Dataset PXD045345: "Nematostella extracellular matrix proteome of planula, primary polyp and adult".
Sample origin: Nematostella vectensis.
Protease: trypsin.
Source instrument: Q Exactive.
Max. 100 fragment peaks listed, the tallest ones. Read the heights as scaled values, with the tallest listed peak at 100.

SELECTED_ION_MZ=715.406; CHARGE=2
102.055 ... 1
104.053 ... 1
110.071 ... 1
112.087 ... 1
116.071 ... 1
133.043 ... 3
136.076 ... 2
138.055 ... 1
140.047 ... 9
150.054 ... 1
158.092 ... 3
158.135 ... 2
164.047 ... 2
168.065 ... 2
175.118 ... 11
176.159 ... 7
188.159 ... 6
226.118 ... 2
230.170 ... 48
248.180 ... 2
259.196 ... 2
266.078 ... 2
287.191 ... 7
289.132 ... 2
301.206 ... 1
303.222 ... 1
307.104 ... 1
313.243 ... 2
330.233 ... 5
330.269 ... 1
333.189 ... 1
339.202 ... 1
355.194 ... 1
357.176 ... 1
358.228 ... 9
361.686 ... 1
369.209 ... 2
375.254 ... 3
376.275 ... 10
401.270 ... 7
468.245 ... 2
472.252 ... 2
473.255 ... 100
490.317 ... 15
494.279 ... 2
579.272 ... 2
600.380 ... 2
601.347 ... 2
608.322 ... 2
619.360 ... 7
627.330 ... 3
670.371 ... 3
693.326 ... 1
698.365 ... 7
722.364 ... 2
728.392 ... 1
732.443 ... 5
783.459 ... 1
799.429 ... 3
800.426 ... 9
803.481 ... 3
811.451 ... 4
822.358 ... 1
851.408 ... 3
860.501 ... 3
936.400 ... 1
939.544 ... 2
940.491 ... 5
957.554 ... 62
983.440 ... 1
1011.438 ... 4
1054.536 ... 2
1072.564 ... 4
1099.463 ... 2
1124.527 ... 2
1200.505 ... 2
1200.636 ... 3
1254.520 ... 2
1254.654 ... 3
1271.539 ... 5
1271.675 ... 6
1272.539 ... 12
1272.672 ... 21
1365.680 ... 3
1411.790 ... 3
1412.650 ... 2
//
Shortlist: {"(+229.16)-GADPGALENK(+229.16)": "high, 99%"}
Mods: a TMT 6/10/11-plex tag on the N-terminus and a TMT 6/10/11-plex tag on K10 | Formula: C56[13C]8H106N14[15N]2O20 | Matched intensity: 63% | Source protein: Thioredoxin domain-containing protein (NEMVEDRAFT_v1g129806, A7SSF5) | Species: Nematostella vectensis | Residues the ladder does not order: none
Fragment assignments: 102.055 [imm E], 226.118 [internal PGA], 230.170 [intact tag], 259.196 [a1], 287.191 [b1], 330.233 [a2], 339.202 [internal PGAL], 357.176 [internal LEN], 358.228 [b2], 376.275 [y1], 468.245 [internal PGALE], 473.255 [b3], 490.317 [y2], 601.347 [y3-H2O], 619.360 [y3], 627.330 [b5], 670.371 [a6], 698.365 [b6], 732.443 [y4], 783.459 [a7], 803.481 [y5], 811.451 [b7], 860.501 [y6], 939.544 [y7-H2O], 940.491 [b8], 957.554 [y7], 1054.536 [b9]